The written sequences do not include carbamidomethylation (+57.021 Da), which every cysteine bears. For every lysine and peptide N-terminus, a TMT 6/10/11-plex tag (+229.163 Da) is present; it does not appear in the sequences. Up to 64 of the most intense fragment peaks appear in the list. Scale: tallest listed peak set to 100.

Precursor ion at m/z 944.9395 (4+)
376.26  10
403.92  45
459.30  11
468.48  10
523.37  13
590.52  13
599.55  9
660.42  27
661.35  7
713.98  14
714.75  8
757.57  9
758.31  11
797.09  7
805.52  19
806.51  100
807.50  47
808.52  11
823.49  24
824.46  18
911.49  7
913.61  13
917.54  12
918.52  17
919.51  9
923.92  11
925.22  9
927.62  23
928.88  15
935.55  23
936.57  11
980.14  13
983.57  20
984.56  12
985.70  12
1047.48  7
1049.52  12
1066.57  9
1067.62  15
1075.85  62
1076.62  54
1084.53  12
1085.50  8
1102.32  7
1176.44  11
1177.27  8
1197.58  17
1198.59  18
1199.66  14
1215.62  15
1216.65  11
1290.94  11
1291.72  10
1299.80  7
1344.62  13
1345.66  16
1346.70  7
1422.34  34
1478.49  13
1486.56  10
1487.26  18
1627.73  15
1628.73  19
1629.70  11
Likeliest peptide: DSDIYCTLNDSNPSLCNSEAENIEPSVM(+15.99)K, 90%
Modified residues: oxidation on M28 | Molecular formula: C150[13C]8H252N38[15N]2O60S3 | Theoretical neutral mass: 3775.7269 Da | Explained intensity: 50% | Cleavages seen: 12 of 28 | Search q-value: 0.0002 | Protein match: Histone-lysine N-methyltransferase SETD2 (SETD2, Q9BYW2) | Protein positions: 790-818 | Protein's organism: Homo sapiens | Neutral mass: 3775.729 Da
Peak annotations:
376.26  y1
403.92  y5 2+
468.48  y6 2+
523.37  y2
660.42  b4
661.35  b4 isotope
713.98  b10 2+
757.57  b11 2+
806.51  y5
807.50  y5 isotope
823.49  b5
917.54  y6-H2O
935.55  y6
936.57  y6 isotope
983.57  b6 or y15 2+
1066.57  b7-H2O or y17-H2O 2+
1075.85  y17 2+
1084.53  b7
1085.50  b7 isotope
1176.44  y19 2+
1197.58  b8
1290.94  y21 2+
1291.72  y9
1627.73  b12
1628.73  b12 isotope

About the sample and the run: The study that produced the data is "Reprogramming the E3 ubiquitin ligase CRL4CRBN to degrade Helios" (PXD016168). The sample comes from Homo sapiens. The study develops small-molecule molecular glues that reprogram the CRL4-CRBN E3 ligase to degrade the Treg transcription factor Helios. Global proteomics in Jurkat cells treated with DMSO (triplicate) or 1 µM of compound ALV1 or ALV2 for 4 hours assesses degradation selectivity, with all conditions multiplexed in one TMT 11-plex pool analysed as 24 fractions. Recorded for this sample: run type: fraction series; strain: Jurkat; material: cells; health: T-cell acute lymphoblastic leukemia cell line; time: 4 hours; tmt channels: vehicle (DMSO) x3, ALV1 1 µM, ALV2 1 µM; fraction: 22. Cleaved with trypsin. The instrument was Orbitrap Fusion Lumos, and the fragmentation method was CID. Low-resolution MS/MS; allow 0.5 m/z on fragment masses.